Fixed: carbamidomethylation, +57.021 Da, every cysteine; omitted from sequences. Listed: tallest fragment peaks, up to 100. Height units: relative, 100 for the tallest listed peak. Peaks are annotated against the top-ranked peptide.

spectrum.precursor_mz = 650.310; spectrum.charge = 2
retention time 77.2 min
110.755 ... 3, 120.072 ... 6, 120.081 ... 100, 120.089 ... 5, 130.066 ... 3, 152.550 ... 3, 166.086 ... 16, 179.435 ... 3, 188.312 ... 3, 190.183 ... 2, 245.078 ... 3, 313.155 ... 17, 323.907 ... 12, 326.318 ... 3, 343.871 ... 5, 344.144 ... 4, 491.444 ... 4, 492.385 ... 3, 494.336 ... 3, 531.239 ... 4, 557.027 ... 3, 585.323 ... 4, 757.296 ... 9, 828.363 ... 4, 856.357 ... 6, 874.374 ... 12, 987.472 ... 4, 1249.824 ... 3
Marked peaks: y(1) = 166.086; y(2) = 313.155; b(2) = 245.078; b(5) = 531.239; b(8) = 874.374; b(9) = 987.472; b(7)-18 = 757.296; b(8)-18 = 856.357; internal EDV = 344.144; Imm-F = 120.081
Sequence: EDASKEDVIFF (99%)
Modified residues: none | Formula: C59H86N12O21 | Theoretical neutral mass: 1298.6030 Da | Explained intensity: 71% | Bond coverage: 5 of 10 | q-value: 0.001 | Protein: Rho guanine nucleotide exchange factor 18 (ARHGEF18, Q6ZSZ5) | Precursor neutral mass: 1298.605 Da | Order not shown by the fragments: E1-D2, A3-K5, E6-V8

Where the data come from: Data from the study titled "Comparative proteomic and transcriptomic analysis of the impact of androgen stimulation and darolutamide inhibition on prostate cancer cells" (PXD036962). Species of origin: Homo sapiens. Recorded for this sample: strain: VCaP; material: prostate cancer cell line. Digestion enzyme: trypsin. The mass spectrometer used was Q Exactive Plus, with HCD as the fragmentation method.